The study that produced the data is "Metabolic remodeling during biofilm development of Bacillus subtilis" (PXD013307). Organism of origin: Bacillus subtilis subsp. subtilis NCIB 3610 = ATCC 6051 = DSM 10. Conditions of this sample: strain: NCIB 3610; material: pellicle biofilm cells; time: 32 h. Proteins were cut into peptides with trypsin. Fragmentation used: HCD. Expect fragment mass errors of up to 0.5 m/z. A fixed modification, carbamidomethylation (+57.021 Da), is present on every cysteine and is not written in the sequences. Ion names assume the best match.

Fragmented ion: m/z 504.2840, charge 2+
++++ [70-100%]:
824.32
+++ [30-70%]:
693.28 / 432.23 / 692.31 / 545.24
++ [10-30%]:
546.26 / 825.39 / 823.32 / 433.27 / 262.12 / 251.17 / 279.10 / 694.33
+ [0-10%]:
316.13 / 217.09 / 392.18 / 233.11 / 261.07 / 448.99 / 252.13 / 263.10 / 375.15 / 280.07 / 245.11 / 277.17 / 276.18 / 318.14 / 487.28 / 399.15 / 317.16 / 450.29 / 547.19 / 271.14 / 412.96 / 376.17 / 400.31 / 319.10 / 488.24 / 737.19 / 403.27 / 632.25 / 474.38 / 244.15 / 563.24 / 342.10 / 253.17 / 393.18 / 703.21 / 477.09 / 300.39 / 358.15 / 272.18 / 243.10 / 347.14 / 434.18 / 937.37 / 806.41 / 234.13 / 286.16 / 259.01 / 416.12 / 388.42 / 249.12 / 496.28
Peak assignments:
262.12	y2
375.15	y3
432.23	y4
217.09	y4^2
545.24	y5
692.31	y6
823.32	y7
316.13	b3
244.15	y2-18
245.11	y2-17
358.15	y3-17
806.41	y7-17
Rank 1: ALMFIGLDK
Posterior probability: 99%
Competing matches: none
PTMs: none
Theoretical neutral mass: 1006.5521 Da
Precursor mass error: +1.3 ppm
Intensity explained: 27%
Bond coverage: 6 of 8
Measured neutral mass: 1006.553 Da